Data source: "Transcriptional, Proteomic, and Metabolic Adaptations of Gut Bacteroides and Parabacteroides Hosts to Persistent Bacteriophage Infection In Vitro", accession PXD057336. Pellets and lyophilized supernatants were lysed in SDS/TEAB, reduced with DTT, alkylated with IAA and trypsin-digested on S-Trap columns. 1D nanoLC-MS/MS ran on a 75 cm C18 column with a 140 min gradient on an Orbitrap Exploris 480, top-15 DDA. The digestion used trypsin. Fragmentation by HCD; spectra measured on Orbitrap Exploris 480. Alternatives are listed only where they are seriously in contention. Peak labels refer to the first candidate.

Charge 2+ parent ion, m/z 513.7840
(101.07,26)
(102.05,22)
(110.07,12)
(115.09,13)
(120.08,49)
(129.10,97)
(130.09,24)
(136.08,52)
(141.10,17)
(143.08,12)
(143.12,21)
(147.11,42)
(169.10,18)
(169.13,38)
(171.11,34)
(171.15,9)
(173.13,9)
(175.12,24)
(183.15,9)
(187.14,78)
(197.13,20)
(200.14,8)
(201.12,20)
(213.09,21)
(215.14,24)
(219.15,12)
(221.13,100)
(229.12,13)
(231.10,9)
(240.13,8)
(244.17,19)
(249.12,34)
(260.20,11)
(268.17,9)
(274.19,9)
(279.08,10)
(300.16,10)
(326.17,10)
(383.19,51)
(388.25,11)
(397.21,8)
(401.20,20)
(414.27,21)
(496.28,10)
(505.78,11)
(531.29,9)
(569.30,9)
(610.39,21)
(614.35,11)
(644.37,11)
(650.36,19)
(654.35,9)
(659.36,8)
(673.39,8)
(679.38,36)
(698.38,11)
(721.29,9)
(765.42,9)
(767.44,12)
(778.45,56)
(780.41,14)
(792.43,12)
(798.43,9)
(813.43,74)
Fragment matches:
  101.07 imm Q
  120.08 imm F
  129.10 y1-H2O
  130.09 y1-NH3
  136.08 imm Y
  147.11 y1
  221.13 a2
  249.12 b2
  260.20 y2
  388.25 y4
  679.38 y6
  778.45 y7
Likeliest peptide: TFVYQGALK (confidence 99%)
Modifications: none
Monoisotopic mass: 1025.5546 Da
Precursor error: -1.1 ppm
Intensity explained: 37%
Backbone bonds with an ion: 5 of 8
From protein: 4-diphosphocytidyl-2-C-methyl-D-erythritol kinase (ispE, A0A6N2SG14)
Organism: Bacteroides intestinalis